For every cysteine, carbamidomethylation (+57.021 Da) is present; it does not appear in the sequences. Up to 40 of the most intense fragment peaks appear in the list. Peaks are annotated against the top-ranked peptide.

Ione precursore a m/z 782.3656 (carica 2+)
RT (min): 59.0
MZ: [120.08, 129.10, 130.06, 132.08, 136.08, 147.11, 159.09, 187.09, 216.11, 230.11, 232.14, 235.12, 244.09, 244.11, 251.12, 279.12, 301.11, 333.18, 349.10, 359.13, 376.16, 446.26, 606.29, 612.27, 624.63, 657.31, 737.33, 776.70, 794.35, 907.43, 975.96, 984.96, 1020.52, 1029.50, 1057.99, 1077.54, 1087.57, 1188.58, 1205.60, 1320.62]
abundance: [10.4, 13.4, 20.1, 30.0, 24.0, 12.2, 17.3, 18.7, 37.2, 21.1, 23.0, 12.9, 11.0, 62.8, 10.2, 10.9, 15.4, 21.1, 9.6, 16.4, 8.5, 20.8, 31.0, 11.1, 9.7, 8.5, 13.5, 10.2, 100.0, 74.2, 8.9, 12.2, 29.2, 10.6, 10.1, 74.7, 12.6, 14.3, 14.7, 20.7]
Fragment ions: 147.11 (y1 +K), 333.18 (y3 +GE), 446.26 (y4 +L), 606.29 (y5 +C), 737.33 (y6 +M), 794.35 (y7 +G), 907.43 (y8 +L), 1020.52 (y9 +L), 1077.54 (y10 +G), 1205.60 (y11 +Q), 1320.62 (y12 +D), 244.11 (b2 +GW), 359.13 (b3 +D), 129.10 (y1-H2O), 1188.58 (y11-NH3), 216.11 (a2), 244.09 (int DQ), 301.11 (int DQG), 349.10 (int GMC), 159.09 (imm(W))
Proposed peptide: GWDQGLLGMCLGEK
Estimated probability: 0.99
PTMs: only the fixed ones | Elemental formula: C67H106N18O21S2 | Monoisotopic mass: 1562.7221 Da | Precursor error: -3.5 ppm | Bonds covered: 11 of 13 | Observed mass: 1562.717 Da

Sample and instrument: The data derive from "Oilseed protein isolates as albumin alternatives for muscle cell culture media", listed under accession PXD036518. Recorded for this sample: organism: Glycine max; material: soybean protein isolate; extract: alkaline extraction, acid precipitation, soluble at pH 7.2, ultrafiltration 3 kDa. The sample was digested using trypsin. For these measurements the instrument was Orbitrap Exploris 480 and fragmentation was done by HCD.